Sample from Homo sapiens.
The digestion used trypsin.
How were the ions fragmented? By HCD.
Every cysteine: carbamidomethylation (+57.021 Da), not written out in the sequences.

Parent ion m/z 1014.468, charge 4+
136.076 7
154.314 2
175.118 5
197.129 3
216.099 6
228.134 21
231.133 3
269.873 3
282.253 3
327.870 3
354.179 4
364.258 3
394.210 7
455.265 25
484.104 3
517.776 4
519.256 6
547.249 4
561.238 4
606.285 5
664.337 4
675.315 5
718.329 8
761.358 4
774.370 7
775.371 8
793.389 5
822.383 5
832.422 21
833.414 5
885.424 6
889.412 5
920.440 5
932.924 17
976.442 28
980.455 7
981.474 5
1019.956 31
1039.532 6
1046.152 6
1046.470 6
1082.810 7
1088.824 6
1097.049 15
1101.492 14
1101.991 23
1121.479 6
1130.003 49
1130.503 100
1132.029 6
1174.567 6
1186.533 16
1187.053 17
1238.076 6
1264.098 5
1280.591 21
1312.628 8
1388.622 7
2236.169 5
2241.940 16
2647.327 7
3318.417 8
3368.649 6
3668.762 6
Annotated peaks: [(175.118, "y1+"), (832.422, "y7+"), (889.412, "y15++"), (932.924, "y16++"), (976.442, "y17++"), (1019.956, "y18++"), (1101.492, "y19++"), (1130.003, "y20++"), (1186.533, "y21++"), (1280.591, "y23++"), (228.134, "b2+"), (519.256, "b4+"), (606.285, "b5+"), (920.440, "b8+"), (718.329, "y6-NH3+"), (2241.940, "y20-NH3+"), (1121.479, "y20-NH3++"), (675.315, "b6-H2O+"), (774.370, "b7-H2O+"), (775.371, "b7-NH3+"), (1046.470, "b10-H2O+"), (216.099, "internal-QS"), (136.076, "immonium Y"), (1101.991, "y19++ iso1"), (1130.503, "y20++ iso1")]
Best candidate: LNYQSSVQGSSQSQSTLGYSSSSQQSSQYHPSHQAHR as its M+1 isotope
Probability: 85%
Next best: none found
PTMs: none
Calculated monoisotopic mass: 4052.8233 Da
Matched intensity: 65%
Bond coverage: 14 of 36
From protein: Cyclin-dependent kinase 19 (CDK19, Q9BWU1)
Protein positions: 465-501
Observed mass: 4053.843 Da (M+1 peak)
Stretches of unproven order: L1-N2, Y3-Q4, S6-Q8, G9-Q14, S15-T16, S23-H30, P31-H36